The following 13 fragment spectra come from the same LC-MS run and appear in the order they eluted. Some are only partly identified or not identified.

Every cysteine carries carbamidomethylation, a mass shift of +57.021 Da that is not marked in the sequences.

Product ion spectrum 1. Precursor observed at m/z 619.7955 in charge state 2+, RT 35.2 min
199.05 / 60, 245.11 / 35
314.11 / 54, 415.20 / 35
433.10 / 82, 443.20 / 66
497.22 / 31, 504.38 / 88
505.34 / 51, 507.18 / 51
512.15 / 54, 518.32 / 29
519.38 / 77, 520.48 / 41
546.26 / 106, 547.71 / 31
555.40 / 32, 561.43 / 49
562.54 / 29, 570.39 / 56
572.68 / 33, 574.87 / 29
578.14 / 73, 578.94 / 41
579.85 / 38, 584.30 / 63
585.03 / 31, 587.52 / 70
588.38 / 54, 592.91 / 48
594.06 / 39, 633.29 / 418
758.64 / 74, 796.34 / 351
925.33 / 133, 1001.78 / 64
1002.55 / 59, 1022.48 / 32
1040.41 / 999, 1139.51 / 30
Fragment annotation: y4 (433.10) | y5 (546.26) | y6 (633.29) | y7 (796.34) | y8 (925.33) | y9 (1040.41) | y10 (1139.51) | y10^2 (570.39) | b2 (199.05) | b3 (314.11) | b4 (443.20) | y9-H2O (1022.48)
Suggested sequence: VVDEYSLNS[+27.9949]GK - 85%
PTMs: formylation on S9
Elemental formula: C53H83N13O21
Error: -5.0 ppm
Share of listed intensity explained: 64%
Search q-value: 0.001

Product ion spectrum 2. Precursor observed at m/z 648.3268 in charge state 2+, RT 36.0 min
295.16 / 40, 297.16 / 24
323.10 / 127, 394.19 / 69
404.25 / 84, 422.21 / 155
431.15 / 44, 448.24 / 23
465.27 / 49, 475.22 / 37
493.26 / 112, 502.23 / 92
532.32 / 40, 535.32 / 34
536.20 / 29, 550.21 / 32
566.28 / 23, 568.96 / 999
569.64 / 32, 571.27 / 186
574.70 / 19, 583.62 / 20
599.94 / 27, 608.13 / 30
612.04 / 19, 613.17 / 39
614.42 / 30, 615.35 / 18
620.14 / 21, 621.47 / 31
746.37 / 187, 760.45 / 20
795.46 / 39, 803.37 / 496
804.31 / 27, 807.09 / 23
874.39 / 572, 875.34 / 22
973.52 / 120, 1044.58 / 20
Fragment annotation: y4 (536.20) | y6 (746.37) | y7 (803.37) | y8 (874.39) | y9 (973.52) | y10 (1044.58) | y11^2 (571.27) | y12^2 (599.94) | b4 (323.10) | b6 (493.26) | b7 (550.21) | b9 (760.45) | b5-H2O (404.25) | b6-H2O (475.22) | b7-H2O (532.32) | a4 (295.16) | a5 (394.19) | a6 (465.27) | y3 or b5 (422.21) | y7+i (804.31) | y8+i (875.34)
Suggested sequence: PGPAVAGPLNSCR - 99%
PTMs: only the fixed ones
Elemental formula: C54H90N18O17S
Error: -4.7 ppm
Share of listed intensity explained: 61%
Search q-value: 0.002

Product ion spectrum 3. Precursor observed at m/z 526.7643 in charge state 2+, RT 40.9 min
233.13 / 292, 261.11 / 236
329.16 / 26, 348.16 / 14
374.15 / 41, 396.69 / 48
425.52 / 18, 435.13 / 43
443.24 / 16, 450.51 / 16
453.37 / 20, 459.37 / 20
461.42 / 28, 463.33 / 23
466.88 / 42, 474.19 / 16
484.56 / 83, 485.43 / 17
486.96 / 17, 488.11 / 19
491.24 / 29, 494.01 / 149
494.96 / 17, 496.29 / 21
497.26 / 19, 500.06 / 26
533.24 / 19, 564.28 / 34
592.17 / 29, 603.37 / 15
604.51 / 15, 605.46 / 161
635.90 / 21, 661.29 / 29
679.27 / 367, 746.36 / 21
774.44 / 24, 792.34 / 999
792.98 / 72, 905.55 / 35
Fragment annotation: y5 (463.33) | y6 (592.17) | y7 (679.27) | y8 (792.34) | y8^2 (396.69) | y9 (905.55) | b2 (261.11) | b3 (374.15) | b4 (461.42) | y7-H2O (661.29) | y8-H2O (774.44) | a2 (233.13)
Suggested sequence: FLLSES[+27.9949]GSGK - 65% or FLLS[+27.9949]ESGSGK - 15% or FLLSESGS[+27.9949]GK - 5%
The site of the modification is ambiguous.

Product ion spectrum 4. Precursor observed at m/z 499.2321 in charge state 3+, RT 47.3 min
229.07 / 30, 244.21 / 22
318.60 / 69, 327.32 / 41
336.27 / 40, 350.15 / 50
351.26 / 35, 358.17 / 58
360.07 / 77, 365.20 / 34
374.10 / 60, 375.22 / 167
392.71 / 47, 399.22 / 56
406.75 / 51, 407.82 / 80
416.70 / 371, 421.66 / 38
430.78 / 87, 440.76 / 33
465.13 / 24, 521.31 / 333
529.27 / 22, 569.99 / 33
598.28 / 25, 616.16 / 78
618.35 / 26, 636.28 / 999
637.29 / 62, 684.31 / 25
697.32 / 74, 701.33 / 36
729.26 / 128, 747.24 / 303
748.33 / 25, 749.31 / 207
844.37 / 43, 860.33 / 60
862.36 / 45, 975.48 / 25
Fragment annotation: y2 (244.21) | y3 (358.17) | y4 (521.31) | y5 (636.28) | y5^2 (318.60) | y6 (749.31) | y6^2 (375.22) | y7^2 (440.76) | b4 (529.27) | b5 (616.16) | b6 (747.24) | b6^2 (374.10) | b7 (860.33) | b7^2 (430.78) | b8 (975.48) | y7-H2O (862.36) | b5-H2O (598.28) | b6-H2O (729.26) | b7-H2O^2 (421.66) | y5+i (637.29) | b6+i (748.33)
Suggested sequence: YS[+27.9949]HISMLDYNPK - 45% or [+27.9949]-YSHISMLDYNPK - 35% or YSHIS[+27.9949]MLDYNPK - 5%
The site of the modification is ambiguous.

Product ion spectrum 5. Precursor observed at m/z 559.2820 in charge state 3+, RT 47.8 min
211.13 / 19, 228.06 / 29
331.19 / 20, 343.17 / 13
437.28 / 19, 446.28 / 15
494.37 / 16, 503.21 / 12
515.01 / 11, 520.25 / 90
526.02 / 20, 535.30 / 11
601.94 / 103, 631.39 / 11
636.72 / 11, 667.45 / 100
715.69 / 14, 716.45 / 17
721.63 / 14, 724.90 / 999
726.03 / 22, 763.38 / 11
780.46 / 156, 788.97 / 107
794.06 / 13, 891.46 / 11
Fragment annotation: y2 (331.19) | y10^2 (601.94) | y11^2 (667.45) | y12^2 (724.90) | y13^2 (788.97) | b2 (228.06) | y13-H2O^3 (520.25)
Suggested sequence: VQN[+0.9840]MSQSIEVLDRR - 98%
PTMs: deamidation on N3
Elemental formula: C68H118N22O25S
Error: -7.0 ppm
Share of listed intensity explained: 78%
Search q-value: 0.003

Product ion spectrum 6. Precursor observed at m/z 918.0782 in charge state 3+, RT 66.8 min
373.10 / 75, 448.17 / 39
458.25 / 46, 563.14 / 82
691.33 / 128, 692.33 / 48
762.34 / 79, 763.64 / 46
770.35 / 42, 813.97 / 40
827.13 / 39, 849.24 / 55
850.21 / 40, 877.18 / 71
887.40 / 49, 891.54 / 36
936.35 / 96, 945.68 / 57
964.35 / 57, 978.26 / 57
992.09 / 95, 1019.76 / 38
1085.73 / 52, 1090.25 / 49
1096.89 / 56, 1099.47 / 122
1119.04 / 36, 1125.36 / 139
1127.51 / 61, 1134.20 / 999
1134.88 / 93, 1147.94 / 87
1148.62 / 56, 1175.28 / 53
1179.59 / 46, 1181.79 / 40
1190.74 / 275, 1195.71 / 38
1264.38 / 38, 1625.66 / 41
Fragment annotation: y4 (448.17) | y5 (563.14) | y6 (691.33) | y7 (762.34) | y8 (849.24) | y9 (964.35) | y10 (1127.51) | y17^2 (992.09) | y19^2 (1099.47) | y20^2 (1147.94) | b5 (458.25) | b8 (770.35) | b11 (1125.36) | b15 (1625.66) | y6+i (692.33)
Suggested sequence: STGVLPTNPEESWQVYS[+27.9949]SAQDSEGR - 20% or STGVLPTNPEESWQVYSS[+27.9949]AQDSEGR - 15%
The site of the modification is ambiguous.

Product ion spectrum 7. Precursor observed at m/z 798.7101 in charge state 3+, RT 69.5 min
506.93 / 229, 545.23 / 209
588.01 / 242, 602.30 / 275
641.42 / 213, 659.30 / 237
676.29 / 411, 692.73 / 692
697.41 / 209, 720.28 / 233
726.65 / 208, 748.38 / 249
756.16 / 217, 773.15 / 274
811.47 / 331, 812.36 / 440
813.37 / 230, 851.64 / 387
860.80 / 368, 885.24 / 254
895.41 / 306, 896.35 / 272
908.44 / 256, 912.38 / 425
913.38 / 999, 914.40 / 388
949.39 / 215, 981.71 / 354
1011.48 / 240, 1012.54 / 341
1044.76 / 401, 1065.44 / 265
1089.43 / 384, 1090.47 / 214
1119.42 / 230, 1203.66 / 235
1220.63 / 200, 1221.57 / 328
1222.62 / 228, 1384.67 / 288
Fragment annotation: y7 (697.41) | y8 (811.47) | y9 (912.38) | y10 (1011.48) | y11^2 (588.01) | b7 (676.29) | b9 (949.39) | b12 (1220.63) | b13^2 (692.73) | b6-H2O or b11-H2O^2 (545.23)
Suggested sequence: SAGEAFIICGTLYVTNGYS[+27.9949]GGTK - 25% or SAGEAFIICGTLYVTNGYSGGT[+27.9949]K - 15%
The site of the modification is ambiguous.

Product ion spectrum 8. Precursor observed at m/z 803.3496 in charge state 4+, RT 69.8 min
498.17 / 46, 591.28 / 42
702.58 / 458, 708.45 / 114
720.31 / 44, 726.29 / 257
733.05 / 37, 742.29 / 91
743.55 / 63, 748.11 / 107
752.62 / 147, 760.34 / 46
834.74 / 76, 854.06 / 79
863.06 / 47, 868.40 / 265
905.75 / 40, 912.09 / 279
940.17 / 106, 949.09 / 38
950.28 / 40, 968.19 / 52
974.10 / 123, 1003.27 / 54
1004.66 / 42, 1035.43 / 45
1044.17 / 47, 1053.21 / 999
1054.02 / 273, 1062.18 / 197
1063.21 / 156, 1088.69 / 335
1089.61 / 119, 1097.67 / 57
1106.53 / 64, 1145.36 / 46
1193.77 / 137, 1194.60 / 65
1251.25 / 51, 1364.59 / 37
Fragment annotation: none
Suggested sequence: no reliable match

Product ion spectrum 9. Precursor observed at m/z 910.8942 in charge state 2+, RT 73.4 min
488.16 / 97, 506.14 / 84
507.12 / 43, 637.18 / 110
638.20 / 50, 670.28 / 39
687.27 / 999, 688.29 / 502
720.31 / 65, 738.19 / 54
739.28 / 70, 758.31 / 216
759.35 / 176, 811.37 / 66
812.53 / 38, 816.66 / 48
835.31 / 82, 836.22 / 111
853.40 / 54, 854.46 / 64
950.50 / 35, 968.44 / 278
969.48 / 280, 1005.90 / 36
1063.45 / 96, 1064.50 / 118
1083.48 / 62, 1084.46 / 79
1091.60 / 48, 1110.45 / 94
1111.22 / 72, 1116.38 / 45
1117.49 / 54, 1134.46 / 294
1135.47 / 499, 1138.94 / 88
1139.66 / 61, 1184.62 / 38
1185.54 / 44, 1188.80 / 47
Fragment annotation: y6 (687.27) | y7 (758.31) | y9 (968.44) | y10 (1083.48) | y11 (1184.62) | b4 (506.14) | b5 (637.18) | b6 (738.19) | b9 (1063.45) | b10 (1134.46) | y6-NH3 (670.28) | y8-NH3 (854.46) | b4-H2O (488.16) | b6-H2O (720.31) | b7-H2O (835.31) | b7-NH3 (836.22) | b10-H2O (1116.38) | b5+i (638.20) | y6+i (688.29)
Suggested sequence: [+27.9949]-FGSWMTDPLAPEGDNR - 25% or FGS[+27.9949]WMTDPLAPEGDNR - 10%
The site of the modification is ambiguous.

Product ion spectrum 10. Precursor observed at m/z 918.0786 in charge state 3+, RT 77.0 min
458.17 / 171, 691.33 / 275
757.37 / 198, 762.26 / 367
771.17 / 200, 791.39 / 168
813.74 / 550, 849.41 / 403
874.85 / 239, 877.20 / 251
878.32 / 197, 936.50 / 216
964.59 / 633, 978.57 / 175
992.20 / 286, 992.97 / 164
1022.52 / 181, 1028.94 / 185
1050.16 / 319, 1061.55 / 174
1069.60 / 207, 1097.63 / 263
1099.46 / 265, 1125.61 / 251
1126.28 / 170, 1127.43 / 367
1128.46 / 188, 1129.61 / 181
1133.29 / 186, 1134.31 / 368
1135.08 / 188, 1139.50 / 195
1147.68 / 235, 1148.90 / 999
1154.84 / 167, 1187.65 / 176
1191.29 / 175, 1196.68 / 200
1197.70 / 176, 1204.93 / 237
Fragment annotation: none
Suggested sequence: not identified

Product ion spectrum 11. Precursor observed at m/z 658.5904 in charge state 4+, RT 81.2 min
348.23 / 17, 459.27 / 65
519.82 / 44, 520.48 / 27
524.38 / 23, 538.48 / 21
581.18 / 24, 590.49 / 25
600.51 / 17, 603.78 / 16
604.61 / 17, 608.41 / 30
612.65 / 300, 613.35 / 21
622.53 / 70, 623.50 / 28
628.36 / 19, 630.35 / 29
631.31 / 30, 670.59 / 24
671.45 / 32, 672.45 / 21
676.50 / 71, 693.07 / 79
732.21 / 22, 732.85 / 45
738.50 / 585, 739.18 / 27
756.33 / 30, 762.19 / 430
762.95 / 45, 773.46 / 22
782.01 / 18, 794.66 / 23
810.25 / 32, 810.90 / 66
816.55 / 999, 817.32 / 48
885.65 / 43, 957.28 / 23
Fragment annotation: y4 (524.38) | y5 (671.45) | y7 (885.65) | y16^2 (957.28) | y19^3 (762.19) | y20^3 (816.55) | b3 (348.23) | y12^2 or y18^3 (738.50)
Suggested sequence: ALYAWNN[+0.9840]GHQTLYNVTLFHVIR - 75% or ALYAWN[+0.9840]NGHQTLYNVTLFHVIR - 5%
The site of the modification is ambiguous.

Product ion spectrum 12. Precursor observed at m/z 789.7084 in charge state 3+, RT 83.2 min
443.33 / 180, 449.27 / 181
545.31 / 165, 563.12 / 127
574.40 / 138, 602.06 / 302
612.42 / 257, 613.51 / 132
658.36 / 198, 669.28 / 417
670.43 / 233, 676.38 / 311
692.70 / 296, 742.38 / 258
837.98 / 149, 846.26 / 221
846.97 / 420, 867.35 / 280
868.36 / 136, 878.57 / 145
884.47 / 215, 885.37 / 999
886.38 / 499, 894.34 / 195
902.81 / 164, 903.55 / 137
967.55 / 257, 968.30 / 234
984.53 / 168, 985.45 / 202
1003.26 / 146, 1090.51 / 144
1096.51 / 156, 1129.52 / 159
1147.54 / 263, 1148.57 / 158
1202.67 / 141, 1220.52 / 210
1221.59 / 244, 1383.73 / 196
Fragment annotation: y5 (449.27) | y6 (612.42) | y7 (669.28) | y9 (885.37) | y9^2 (443.33) | y10 (984.53) | y11 (1147.54) | y11^2 (574.40) | b7 (676.38) | b12 (1220.52) | b13 (1383.73) | b13^2 (692.70) | b17^2 (878.57) | y9-H2O (867.35) | y11-H2O (1129.52) | b7-H2O (658.36) | b12-H2O (1202.67) | b12-H2O^2 (602.06) | b6-H2O or b11-H2O^2 (545.31) | y18-H2O^2 or y10-NH3 (967.55) | y19-H2O^2 or b19^2 (1003.26) | y6+i (613.51) | y7+i (670.43) | y9+i (886.38) | y11+i (1148.57)
Suggested sequence: SAGEAFIICGTLYVTN[+0.9840]GYSGGTK - 85%
PTMs: deamidation on N16
Elemental formula: C104H159N25O36S
Error: -2.8 ppm
Share of listed intensity explained: 68%
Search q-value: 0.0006

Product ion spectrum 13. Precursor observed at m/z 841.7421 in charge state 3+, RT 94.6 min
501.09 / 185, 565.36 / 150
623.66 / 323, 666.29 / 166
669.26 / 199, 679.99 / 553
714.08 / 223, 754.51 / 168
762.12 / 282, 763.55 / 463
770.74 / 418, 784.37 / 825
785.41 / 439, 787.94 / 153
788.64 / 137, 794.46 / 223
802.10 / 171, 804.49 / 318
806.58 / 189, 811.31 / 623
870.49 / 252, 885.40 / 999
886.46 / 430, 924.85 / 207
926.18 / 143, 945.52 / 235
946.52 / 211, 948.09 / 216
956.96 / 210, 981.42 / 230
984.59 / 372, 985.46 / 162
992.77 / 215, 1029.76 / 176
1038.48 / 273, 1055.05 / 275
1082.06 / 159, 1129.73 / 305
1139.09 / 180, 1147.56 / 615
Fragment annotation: y7 (669.26) | y8 (784.37) | y9 (885.40) | y10 (984.59) | y11 (1147.56) | b9 (945.52) | b14^2 (770.74) | b16^2 (870.49) | b18^2 (956.96) | b19^2 (1038.48) | b13-H2O^2 (679.99) | b22-H2O^2 (1129.73) | y8+i (785.41) | y9+i (886.46) | y10+i (985.46)
Suggested sequence: RSAGEAFIICGTLYVTN[+0.9840]GYSGGTK - 90%
PTMs: deamidation on N17
Elemental formula: C110H171N29O37S
Error: -2.6 ppm
Share of listed intensity explained: 52%
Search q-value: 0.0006

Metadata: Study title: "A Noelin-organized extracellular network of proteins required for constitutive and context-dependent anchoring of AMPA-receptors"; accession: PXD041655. Species listed for the study: Mus musculus and Rattus norvegicus. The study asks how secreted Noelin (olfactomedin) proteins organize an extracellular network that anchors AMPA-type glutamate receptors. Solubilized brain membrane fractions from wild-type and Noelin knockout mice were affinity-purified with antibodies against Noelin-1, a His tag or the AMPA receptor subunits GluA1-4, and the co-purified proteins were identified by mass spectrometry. Conditions of this sample: method: Orbitrap Elite, nanoLC-MS/MS, CID top-10, positive; genotype: wild type; treatment: affinity purification with anti-His-tag antibody. Proteins were cut into peptides with trypsin. The peptide ions were fragmented by CID. Expect fragment mass errors of up to 0.5 m/z.